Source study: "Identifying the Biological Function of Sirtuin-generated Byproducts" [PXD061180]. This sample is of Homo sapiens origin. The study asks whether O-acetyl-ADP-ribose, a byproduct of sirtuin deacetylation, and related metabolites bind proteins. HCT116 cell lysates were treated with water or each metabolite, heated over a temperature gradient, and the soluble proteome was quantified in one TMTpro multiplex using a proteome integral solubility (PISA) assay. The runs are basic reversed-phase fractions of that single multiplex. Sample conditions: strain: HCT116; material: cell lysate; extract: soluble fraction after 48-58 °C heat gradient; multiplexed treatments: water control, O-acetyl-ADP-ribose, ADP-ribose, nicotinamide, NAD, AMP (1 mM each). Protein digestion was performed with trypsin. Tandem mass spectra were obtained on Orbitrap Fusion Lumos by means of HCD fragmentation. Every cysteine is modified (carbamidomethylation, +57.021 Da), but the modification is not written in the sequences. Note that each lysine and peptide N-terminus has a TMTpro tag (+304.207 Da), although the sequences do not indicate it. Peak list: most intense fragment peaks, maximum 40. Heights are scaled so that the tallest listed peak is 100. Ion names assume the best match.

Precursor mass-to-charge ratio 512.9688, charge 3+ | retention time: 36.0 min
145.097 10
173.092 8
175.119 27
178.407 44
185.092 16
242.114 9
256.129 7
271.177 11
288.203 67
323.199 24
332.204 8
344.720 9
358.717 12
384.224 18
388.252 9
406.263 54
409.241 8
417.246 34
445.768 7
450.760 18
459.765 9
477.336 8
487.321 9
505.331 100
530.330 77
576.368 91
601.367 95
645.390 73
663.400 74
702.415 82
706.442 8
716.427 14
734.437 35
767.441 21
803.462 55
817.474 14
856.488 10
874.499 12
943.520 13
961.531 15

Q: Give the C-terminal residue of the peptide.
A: Residue: arginine (R).

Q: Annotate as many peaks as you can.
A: y1 (175.119); y2 (288.203); y3 (417.246); y4 (530.330); y5 (601.367); y6 (702.415); y7 (803.462); y8 (874.499); y9 (961.531); b1 (406.263); b2 (505.331); b3 (576.368); b4 (663.400); b5 (734.437); y2-NH3 (271.177); y8-H2O (856.488); y9-H2O (943.520); b2-H2O (487.321); b4-H2O (645.390); b5-H2O (716.427); b6-H2O (817.474); a2 (477.336); a5 (706.442); internal AT-CO (145.097); internal AT (173.092)

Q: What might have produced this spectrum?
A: TVASATTAIEIR
Reliability: 0.99
Alternative assignments: none close

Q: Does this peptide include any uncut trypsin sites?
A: Count: 0.